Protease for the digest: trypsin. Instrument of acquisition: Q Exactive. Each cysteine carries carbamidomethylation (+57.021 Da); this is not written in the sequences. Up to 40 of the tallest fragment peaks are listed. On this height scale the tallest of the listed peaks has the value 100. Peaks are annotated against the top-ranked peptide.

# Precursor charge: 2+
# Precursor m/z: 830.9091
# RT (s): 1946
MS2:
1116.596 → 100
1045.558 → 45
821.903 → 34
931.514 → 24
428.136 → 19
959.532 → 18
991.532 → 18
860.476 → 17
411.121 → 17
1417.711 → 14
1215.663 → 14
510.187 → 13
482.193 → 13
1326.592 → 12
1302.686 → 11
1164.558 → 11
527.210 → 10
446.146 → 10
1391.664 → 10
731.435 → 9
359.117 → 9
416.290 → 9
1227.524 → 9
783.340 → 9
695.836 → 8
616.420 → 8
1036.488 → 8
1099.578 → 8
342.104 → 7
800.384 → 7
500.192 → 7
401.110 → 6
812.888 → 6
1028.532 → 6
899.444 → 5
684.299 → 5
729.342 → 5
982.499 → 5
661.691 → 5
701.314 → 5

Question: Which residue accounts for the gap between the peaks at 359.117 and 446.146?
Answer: The distance between the peaks is 87.029, which fits the residue mass of serine (S), 87.032.

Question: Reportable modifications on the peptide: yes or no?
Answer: No, nothing to report.

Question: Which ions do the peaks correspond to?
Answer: 416.290 = y4+, 731.435 = y7+ +DSL, 860.476 = y8+ +E, 931.514 = y9+ +A, 1045.558 = y10+ +N, 1116.596 = y11+ +A, 1215.663 = y12+ +V, 1302.686 = y13+ +S, 1417.711 = y14+ +D, 359.117 = b3+ +QDD, 446.146 = b4+ +S, 1028.532 = y10-NH3+, 1099.578 = y11-NH3+, 428.136 = b4-H2O+, 527.210 = b5-H2O+, 783.340 = b8-H2O+, 1227.524 = b12-H2O+, 1326.592 = b13-H2O+, 821.903 = prec-H2O++

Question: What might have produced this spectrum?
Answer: QDDSVANAEDSLVVAK
Match probability: 0.99

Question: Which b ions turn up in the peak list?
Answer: b3 and b4.

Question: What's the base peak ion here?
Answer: m/z 1116.596, ion y11+, the last 11 residues (ANAEDSLVVAK), charge 1+.

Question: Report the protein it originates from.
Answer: Probable methyltransferase PMT8 (At1g04430, Q940J9), residues 67 to 82.